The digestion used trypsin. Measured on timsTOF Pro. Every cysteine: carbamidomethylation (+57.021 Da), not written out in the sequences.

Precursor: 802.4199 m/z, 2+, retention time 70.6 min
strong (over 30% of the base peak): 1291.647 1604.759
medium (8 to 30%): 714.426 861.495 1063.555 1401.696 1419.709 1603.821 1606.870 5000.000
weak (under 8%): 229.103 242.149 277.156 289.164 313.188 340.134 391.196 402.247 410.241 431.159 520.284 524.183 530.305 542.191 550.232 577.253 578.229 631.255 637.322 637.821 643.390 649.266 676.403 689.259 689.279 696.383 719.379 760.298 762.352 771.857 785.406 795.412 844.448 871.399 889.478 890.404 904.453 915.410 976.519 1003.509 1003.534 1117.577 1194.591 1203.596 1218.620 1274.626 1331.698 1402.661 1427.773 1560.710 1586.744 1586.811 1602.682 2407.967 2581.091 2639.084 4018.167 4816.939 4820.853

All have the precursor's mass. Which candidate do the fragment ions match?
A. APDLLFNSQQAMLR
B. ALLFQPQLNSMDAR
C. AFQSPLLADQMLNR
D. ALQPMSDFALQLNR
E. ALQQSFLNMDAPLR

D

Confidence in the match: secure
Peaks accounted for:
1291.647 y_11
1401.696 y_12-H2O
1063.555 y_9
1603.821 p
861.495 y_7
714.426 y_6
1419.709 y_12
976.519 y_8
530.305 y_4
643.390 y_5
313.188 b_3
1194.591 y_10
402.247 y_3
431.159 internal PMSD
637.821 y_11-NH3++
890.404 b_8
649.266 internal PMSDFA
637.322 y_11-H2O++
578.229 internal PMSDF
289.164 y_2
229.103 internal PM
242.149 internal LQ
410.241 b_4
1274.626 y_11-NH3